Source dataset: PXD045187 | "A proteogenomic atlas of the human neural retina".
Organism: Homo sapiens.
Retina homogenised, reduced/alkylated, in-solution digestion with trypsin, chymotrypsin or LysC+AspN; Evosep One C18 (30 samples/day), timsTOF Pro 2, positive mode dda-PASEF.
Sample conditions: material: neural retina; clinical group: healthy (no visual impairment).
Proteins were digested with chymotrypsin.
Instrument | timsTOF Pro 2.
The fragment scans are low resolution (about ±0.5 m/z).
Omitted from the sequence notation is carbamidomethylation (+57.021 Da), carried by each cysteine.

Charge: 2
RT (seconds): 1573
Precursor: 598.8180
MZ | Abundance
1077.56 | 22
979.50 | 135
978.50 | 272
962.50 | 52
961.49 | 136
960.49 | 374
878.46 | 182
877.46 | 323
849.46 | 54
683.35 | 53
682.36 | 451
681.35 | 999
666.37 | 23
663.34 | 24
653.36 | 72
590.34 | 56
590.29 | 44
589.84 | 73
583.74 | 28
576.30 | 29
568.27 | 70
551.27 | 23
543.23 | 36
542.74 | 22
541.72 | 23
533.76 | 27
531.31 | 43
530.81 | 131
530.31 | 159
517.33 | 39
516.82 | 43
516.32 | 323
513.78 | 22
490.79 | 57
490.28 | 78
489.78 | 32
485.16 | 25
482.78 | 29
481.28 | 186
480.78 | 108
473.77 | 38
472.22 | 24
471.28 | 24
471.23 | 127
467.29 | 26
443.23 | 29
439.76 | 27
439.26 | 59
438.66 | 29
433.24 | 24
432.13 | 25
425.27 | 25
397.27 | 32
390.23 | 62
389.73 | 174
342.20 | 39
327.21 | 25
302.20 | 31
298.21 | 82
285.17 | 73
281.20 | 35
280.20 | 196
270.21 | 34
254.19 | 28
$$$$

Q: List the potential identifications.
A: FHGEPIPVTVT
P(correct): 0.99
Not ruled out: n/a

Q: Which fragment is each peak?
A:
* 285.17 = b2
* 302.20 = y3-H2O
* 342.20 = b3
* 389.73 = b7^2
* 443.23 = a4
* 471.23 = b4
* 480.78 = b9-H2O^2
* 516.32 = y5
* 530.31 = b10-H2O^2
* 568.27 = b5
* 589.84 = parent-H2O^2
* 653.36 = a6
* 663.34 = b6-H2O
* 681.35 = b6
* 682.36 = b6 13C
* 849.46 = a8
* 877.46 = b8
* 878.46 = b8 13C
* 960.49 = b9-H2O
* 961.49 = b9-H2O 13C
* 978.50 = b9
* 979.50 = b9 13C
* 1077.56 = b10

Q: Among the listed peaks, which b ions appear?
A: b2, b3, b4, b5, b6, b7, b8, b9 and b10.